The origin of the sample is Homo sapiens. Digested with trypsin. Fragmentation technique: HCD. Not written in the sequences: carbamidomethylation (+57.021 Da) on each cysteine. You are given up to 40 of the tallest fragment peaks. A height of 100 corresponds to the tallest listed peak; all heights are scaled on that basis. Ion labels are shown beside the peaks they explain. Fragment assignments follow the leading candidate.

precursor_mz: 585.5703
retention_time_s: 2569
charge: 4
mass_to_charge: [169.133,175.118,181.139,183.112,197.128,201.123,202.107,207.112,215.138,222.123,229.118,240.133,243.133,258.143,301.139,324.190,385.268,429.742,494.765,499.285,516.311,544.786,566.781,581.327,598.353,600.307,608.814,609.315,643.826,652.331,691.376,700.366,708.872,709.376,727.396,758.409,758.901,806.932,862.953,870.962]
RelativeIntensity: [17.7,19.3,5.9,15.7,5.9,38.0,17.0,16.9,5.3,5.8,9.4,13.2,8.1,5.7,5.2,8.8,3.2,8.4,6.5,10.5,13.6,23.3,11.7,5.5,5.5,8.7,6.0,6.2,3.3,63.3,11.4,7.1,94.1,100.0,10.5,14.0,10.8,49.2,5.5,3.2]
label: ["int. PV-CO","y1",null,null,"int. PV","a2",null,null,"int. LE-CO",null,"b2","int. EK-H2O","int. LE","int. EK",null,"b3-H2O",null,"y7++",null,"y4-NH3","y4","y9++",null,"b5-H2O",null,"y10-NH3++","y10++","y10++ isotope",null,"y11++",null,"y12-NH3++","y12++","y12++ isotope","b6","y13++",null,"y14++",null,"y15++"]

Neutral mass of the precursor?
2338.252 Da. Working: subtract the proton mass 1.00728 from the m/z, then multiply by 4.

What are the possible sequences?
EVLEKQPVLSQTEARDLVER
Match probability: 0.99
Alternatives: none found

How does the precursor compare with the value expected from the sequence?
m/z (calc) = 585.5696; error = +1.2 ppm.